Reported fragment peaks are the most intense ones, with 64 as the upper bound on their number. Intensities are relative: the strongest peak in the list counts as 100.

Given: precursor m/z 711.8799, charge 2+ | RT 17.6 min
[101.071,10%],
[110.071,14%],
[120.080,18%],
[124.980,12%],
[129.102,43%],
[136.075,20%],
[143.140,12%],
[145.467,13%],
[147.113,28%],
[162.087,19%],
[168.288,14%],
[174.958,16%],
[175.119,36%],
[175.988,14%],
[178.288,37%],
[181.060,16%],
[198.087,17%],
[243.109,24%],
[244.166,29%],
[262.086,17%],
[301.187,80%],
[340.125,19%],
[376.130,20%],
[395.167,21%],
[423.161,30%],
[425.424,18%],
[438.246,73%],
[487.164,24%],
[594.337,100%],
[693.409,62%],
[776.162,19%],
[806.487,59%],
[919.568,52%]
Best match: AGNNM(ox)LLVGVHGPK
Probability correct: 99%
Theoretical neutral mass: 1421.7449 Da
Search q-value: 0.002
Observed mass: 1421.745 Da
Identified fragments: a2+ (101.071) | Imm-H (110.071) | y1-H2O+ (129.102) | y1+ (147.113) | b3+ (243.109) | y2+ (244.166) | internal NM(ox) (262.086) | y3+ (301.187) | b4-NH3+ (340.125) | internal NNM(ox) (376.130) | y4+ (438.246) | b5-NH3+ (487.164) | y6+ (594.337) | y7+ (693.409) | y8+ (806.487) | y9+ (919.568)

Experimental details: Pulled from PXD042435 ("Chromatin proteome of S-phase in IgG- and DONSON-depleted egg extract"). The sample material stems from Xenopus laevis. Digest: trypsin. Instrument used: Orbitrap Fusion Lumos.